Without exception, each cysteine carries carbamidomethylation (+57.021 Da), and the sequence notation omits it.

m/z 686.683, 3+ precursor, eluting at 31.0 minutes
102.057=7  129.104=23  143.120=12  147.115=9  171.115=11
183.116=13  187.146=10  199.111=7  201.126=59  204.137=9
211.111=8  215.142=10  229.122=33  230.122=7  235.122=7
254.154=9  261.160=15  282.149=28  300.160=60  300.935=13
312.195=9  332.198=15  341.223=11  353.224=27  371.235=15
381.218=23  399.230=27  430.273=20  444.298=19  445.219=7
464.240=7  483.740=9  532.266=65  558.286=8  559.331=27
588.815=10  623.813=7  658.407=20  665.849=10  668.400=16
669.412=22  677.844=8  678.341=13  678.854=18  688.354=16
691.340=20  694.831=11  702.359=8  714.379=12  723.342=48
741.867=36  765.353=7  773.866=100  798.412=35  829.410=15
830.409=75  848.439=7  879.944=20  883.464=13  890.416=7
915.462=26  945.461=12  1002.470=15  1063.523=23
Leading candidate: EVAVITGGNGGGRPDM[Oxidation]AQAGGK
Probability: 99%
Alternative assignments: -
Share of listed intensity explained: 62%
Bond coverage: 12 of 21
Source protein: Alanine--tRNA ligase (alaS, A0A1D2KAI1)
Protein positions: 842-863
Taxon: Brochothrix thermosphacta
Precursor neutral mass: 2057.027 Da
Stretches of unproven order: E1-V2, G8-R13, P14-D15, M16-Q18
Identified fragments: {"y1+": 147.12, "y2+": 204.14, "y3+": 261.16, "y4+": 332.20, "y7+": 678.34, "y9+": 890.42, "y15++": 694.83, "y16++": 723.34, "y17++": 773.87, "y18++": 830.41, "y19++": 879.94, "y20++": 915.46, "b2+": 229.12, "b3+": 300.16, "b4+": 399.23, "y1-H2O+": 129.10, "y16-CH4SO++": 691.34, "y17-CH4SO++": 741.87, "y17-NH3++": 765.35, "y18-CH4SO++": 798.41, "y20-CH4SO++": 883.46, "b2-H2O+": 211.11, "b3-H2O+": 282.15, "b4-H2O+": 381.22, "a1+": 102.06, "a2+": 201.13, "a4+": 371.24, "int VA-CO": 143.12, "int VA": 171.12, "int IT-CO": 187.15, "int IT": 215.14, "b2+ isotope": 230.12}

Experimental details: Experimental condition: material: bacterial cells; medium: meat simulation medium; time: exponential growth phase. Enzymatic digestion was performed using trypsin. Tandem mass spectra were obtained on Q Exactive HF-X by means of HCD fragmentation.